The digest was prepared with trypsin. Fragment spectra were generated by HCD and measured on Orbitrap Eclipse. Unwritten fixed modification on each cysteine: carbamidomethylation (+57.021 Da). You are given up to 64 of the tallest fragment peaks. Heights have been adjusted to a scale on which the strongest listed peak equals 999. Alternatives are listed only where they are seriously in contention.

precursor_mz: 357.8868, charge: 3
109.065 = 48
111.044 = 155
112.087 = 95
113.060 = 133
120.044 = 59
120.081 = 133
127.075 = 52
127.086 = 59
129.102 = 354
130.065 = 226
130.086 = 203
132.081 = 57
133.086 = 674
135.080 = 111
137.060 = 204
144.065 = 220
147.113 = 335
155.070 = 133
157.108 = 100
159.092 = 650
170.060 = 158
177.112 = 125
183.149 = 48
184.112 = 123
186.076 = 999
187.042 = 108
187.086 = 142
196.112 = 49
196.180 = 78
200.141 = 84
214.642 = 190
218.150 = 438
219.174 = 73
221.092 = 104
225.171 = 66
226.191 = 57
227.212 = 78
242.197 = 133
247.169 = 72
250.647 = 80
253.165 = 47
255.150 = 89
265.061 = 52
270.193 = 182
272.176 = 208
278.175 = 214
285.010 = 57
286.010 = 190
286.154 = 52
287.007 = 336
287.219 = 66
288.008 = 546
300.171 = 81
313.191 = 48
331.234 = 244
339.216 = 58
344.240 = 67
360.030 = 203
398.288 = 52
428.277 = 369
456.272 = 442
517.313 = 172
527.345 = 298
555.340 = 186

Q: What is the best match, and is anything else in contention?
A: RLWVWLAK
Estimated probability: 99%
Not ruled out: -

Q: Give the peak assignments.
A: [(159.092, "Imm-W"), (456.272, "b3+"), (218.150, "y2+"), (428.277, "a3+"), (129.102, "y1-H2O+"), (147.113, "y1+"), (527.345, "a4+"), (331.234, "y3+"), (278.175, "b4++"), (130.086, "y1-NH3+"), (555.340, "b4+"), (270.193, "b2+"), (517.313, "y4+"), (242.197, "a2+"), (112.087, "Imm-R-NH3"), (200.141, "y2-H2O+"), (250.647, "y4-NH3++"), (127.086, "b2-NH3++"), (253.165, "b2-NH3+")]

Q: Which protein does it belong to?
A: Adenylosuccinate lyase (Adsl, Q95SP9), residues 36 to 43.